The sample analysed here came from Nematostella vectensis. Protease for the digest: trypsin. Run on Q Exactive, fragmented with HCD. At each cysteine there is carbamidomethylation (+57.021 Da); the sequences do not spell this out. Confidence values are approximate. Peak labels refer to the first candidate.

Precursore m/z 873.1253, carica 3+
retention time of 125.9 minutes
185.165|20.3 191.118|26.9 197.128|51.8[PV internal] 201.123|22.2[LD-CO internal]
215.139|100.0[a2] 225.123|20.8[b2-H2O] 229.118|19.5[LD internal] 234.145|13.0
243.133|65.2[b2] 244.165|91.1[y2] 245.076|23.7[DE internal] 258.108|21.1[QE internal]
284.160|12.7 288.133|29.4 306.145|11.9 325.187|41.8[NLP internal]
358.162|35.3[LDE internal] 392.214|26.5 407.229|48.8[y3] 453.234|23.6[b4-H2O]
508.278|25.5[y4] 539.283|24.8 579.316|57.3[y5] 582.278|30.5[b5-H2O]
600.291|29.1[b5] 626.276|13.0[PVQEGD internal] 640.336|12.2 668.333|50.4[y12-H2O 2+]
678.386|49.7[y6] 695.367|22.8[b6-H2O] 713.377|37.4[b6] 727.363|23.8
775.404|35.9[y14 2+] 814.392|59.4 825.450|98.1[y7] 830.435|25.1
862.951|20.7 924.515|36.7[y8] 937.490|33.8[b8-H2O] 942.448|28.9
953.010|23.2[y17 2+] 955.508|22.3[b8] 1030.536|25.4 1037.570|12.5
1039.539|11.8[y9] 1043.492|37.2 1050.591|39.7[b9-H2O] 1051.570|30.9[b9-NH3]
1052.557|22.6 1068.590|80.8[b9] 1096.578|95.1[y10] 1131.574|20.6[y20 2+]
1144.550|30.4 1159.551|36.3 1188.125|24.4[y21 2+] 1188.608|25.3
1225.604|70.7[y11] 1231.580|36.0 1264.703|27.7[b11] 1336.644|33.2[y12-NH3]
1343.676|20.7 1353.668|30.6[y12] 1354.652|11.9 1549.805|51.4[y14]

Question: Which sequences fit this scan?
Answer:
1. ELLDEIKNLPVQEGDVFVATYPK: very likely

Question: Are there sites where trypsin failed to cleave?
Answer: 1 left uncut: after K7.